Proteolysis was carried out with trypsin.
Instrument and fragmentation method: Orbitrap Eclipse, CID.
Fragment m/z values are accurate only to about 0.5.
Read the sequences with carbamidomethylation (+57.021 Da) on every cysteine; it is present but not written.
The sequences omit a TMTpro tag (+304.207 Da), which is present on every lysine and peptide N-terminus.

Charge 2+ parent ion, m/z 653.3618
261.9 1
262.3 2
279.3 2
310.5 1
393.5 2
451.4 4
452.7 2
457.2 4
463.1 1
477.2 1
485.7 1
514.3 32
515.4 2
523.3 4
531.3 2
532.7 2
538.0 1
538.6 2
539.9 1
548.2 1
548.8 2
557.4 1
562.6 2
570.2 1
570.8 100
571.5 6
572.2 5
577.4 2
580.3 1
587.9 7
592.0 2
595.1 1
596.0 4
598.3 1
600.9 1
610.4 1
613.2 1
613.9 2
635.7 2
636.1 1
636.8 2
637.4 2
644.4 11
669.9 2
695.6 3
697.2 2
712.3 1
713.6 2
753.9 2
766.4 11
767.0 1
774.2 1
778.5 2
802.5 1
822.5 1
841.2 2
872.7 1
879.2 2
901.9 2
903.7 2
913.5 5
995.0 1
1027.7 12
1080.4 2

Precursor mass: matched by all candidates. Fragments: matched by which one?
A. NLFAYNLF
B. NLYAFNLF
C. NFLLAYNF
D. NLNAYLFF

B = NLYAFNLF. Matches among the b and y ions: 6 for A, 9 for B, 1 for C and 2 for D.

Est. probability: 98%
Ion assignments:
279.3 y2
514.3 b2-H2O
523.3 y4-NH3
532.7 b2
644.4 prec-H2O(2+)
695.6 b3
766.4 b4
913.5 b5
1027.7 b6